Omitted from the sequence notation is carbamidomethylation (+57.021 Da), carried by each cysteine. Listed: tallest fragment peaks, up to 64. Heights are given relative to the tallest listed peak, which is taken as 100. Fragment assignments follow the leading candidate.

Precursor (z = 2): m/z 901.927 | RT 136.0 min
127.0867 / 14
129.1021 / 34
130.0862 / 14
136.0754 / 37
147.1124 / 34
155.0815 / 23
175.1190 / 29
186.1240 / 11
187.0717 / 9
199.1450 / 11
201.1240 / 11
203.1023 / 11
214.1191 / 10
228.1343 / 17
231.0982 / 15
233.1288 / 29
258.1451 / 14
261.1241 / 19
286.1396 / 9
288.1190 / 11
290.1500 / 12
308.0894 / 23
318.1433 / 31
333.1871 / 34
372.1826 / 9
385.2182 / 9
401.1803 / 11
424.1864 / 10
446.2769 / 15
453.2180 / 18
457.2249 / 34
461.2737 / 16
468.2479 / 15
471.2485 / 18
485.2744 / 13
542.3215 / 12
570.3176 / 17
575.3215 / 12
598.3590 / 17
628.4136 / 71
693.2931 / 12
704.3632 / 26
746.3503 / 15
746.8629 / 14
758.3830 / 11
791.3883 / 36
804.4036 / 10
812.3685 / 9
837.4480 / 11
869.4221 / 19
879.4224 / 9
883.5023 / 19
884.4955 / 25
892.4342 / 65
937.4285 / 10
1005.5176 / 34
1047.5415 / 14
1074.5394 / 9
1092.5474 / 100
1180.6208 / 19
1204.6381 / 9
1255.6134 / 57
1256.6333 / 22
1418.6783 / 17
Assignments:
147.1124 → y1
461.2737 → y4
704.3632 → y6
791.3883 → y7
892.4342 → y8
1005.5176 → y9
1092.5474 → y10
1255.6134 → y11
1418.6783 → y12
231.0982 → b2
288.1190 → b3
129.1021 → y1-H2O
130.0862 → y1-NH3
1074.5394 → y10-H2O
693.2931 → b6-H2O
203.1023 → a2
318.1433 → internal-GPY
424.1864 → internal-PYY
136.0754 → imm(Y)
Leading candidate: TEGPYYSLTSNEQSVK (prob. 99%)
Modified residues: none; Molecular formula: C78H119N19O30; Bond coverage: 11 of 15; Protein: Nidogen-2 isoform X1 (nid2a, A0A8M2BH70); Residues: 244-259; Order taken from the database: T1-E2, N11-E12, Q13-V15

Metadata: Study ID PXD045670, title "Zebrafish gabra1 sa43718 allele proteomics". The sample was sourced from Danio rerio. Conditions of this sample: material: whole brain homogenate. The protease here was trypsin. Instrument = Q Exactive.